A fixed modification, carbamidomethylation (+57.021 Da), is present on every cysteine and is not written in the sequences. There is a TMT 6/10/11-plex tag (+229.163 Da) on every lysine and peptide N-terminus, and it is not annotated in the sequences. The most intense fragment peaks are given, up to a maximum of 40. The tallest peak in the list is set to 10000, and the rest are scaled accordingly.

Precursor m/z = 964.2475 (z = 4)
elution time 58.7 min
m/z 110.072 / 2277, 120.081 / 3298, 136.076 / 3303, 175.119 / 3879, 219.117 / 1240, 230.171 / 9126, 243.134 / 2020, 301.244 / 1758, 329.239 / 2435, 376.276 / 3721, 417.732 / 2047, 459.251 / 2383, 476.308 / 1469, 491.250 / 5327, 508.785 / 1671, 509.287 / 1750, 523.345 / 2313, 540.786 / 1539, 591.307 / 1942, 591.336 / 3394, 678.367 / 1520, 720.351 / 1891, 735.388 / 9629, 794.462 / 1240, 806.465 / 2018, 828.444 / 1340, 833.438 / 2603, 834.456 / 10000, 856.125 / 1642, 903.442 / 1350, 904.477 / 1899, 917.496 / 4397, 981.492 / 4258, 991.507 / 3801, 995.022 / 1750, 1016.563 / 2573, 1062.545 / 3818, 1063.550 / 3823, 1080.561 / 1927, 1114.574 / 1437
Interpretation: VFDSGVM[Oxidation]VIELQTHKEEEM[Oxidation]VASALETVSER
Probability correct: 99%
Mods: oxidation on M7 and oxidation on M19
Calculated monoisotopic mass: 3852.9531 Da
Precursor error: +2.0 ppm
Share of listed intensity explained: 72%
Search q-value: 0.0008
Source protein: Vacuolar protein-sorting-associated protein 36 (Vps36, Q91XD6)
Residues: 305-334
Species: Mus musculus
Order taken from the database: I9-V20, T26-E29
Assignments:
175.119 y_1
591.307 y_5
720.351 y_6
833.438 y_7
904.477 y_8
991.507 y_9
1062.545 y_10
329.239 b_1
476.308 b_2
591.336 b_3
678.367 b_4
735.388 b_5
834.456 b_6
981.492 b_7
1080.561 b_8
917.496 b_7-CH4SO
1016.563 b_8-CH4SO
301.244 a_1
806.465 a_6
243.134 internal-IE
110.072 immonium H
120.081 immonium F
230.171 whole tag
1063.550 y_10 13C

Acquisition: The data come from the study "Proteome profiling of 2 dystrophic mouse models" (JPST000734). The sample derives from Mus musculus. Sample details: strain: C57BL/6 background; material: tibialis anterior muscle; health: mixed: healthy and Duchenne muscular dystrophy models; multiplexed genotypes: wild type, mdx, mdx52 (3 mice each); fraction: IEF fraction 33. The sample was digested using trypsin. Tandem mass spectra were obtained on Q Exactive by means of HCD fragmentation.